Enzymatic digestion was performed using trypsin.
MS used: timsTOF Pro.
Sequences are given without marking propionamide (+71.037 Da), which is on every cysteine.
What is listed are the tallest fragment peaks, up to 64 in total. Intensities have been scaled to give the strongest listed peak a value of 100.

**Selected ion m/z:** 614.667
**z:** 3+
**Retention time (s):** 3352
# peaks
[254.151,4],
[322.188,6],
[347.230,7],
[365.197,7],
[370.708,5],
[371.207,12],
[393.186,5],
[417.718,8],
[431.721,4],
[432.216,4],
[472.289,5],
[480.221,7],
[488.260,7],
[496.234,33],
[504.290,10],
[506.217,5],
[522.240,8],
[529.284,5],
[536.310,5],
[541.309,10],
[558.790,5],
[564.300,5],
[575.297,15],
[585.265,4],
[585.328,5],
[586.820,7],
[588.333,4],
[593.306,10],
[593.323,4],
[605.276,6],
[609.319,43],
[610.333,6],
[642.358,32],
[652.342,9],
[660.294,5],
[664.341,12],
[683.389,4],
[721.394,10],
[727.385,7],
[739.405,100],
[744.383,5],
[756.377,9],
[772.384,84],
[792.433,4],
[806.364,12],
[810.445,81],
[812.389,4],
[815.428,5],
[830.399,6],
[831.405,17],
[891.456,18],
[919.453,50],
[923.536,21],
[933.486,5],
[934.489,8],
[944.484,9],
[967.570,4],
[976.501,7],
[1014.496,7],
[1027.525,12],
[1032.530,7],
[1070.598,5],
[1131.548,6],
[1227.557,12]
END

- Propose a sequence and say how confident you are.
  IHACLYFIAPTGHSLK [0.99]

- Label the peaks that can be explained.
  y3 (347.23); y5 (541.31); y6 (642.36); y7 (739.41); y8 (810.45); y9 (923.54); y10 (1070.60); b3 (322.19); b4 (496.23); b5 (609.32); b6 (772.38); b7 (919.45); b8 (1032.53); y7-H2O (721.39); y8-H2O (792.43); a6 (744.38); a7 (891.46); internal PTGH (393.19); internal PTGHS (480.22); internal ACLY (522.24); internal PTGHSL (593.31)

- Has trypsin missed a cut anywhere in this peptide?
  No.

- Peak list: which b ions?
  b3, b4, b5, b6, b7 and b8.

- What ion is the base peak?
  m/z 739.405, ion y7, the last 7 residues (PTGHSLK), charge 1+.